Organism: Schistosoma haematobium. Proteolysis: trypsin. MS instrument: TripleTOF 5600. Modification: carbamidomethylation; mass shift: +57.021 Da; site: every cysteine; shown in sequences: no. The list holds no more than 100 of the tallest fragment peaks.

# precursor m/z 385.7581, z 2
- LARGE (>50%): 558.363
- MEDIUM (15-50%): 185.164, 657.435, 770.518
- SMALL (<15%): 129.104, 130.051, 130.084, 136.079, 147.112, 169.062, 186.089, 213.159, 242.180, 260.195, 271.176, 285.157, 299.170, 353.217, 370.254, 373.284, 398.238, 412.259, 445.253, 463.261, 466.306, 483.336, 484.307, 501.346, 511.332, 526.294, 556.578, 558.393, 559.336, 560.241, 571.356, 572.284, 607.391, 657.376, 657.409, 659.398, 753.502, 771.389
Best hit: LVGQILK
Match confidence: firm
Competing matches: none found
Chemical formula: C36H67N9O9
Mass error: -5.9 ppm
Explained intensity: 86%
Bond coverage: 6 of 6
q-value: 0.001
Protein: Protein DJ-1 (PARK7, A0A095C8I8)
Protein positions: 85-91
Order taken from the database: none
Ions assigned: 147.112: y(1) | 260.195: y(2) | 373.284: y(3) | 501.346: y(4) | 558.363: y(5) | 657.435: y(6) | 213.159: b(2) | 398.238: b(4) | 511.332: b(5) | 129.104: y(1)-H2O | 130.084: y(1)-NH3 | 484.307: y(4)-NH3 | 271.176: y(5)-NH3(2+) | 607.391: b(6)-NH3 | 185.164: a(2) | 770.518: p | 186.089: internal GQ | 285.157: internal VGQ | 299.170: internal GQI | 412.259: internal GQIL